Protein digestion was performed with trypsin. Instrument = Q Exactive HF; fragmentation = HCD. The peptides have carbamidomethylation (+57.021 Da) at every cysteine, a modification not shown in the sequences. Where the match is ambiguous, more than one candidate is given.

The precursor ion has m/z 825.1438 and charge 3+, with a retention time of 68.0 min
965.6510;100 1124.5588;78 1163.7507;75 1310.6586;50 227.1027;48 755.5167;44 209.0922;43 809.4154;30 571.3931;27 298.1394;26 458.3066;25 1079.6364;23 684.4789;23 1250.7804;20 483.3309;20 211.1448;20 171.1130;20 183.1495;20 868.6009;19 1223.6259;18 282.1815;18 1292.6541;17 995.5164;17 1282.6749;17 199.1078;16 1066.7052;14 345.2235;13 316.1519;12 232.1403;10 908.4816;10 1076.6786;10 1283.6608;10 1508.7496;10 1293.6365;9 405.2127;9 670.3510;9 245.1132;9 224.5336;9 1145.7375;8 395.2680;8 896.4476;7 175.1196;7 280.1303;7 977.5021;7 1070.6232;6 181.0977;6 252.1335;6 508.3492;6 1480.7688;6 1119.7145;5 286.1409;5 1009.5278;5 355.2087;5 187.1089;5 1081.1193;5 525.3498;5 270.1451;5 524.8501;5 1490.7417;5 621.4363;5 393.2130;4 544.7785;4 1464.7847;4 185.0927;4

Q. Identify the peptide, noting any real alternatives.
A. (+42.01)-TTAPTRPELDVSPTPLALLLLGR (prob. 99%)

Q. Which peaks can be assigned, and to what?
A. y1 (175.1196), y2 (232.1403), y3 (345.2235), y4 (458.3066), y5 (571.3931), y6 (684.4789), y7 (755.5167), y8 (868.6009), y9 (965.6510), y9++ (483.3309), y10 (1066.7052), y11 (1163.7507), y12 (1250.7804), y20++ (1079.6364), b2 (245.1132), b3 (316.1519), b6 (670.3510), b8 (896.4476), b9 (1009.5278), b10 (1124.5588), b11 (1223.6259), b12 (1310.6586), b14 (1508.7496), y10-H2O++ (524.8501), y11-H2O (1145.7375), y20-H2O++ (1070.6232), b2-H2O (227.1027), b3-H2O (298.1394), b12-H2O (1292.6541), b12-NH3 (1293.6365), b14-H2O (1490.7417), a14 (1480.7688), LG internal (171.1130), PT-H2O internal (181.0977), PL-CO internal (183.1495), SP internal (185.0927), VS internal (187.1089), PT internal (199.1078), PL internal (211.1448), TAP-H2O internal (252.1335), TAP internal (270.1451), PLA internal (282.1815), SPT internal (286.1409), PTR internal (355.2087), PLAL internal (395.2680), PLALL internal (508.3492), PLALLL internal (621.4363), y10-H2O++ isotope (525.3498)

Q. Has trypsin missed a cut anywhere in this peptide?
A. None.

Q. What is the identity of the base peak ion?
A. Peak m/z 965.6510 -> y9: the last 9 residues (PLALLLLGR), charge 1+.

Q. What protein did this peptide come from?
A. Quinolinate synthase (nadA, A0ABY6I776), residues 5 to 27.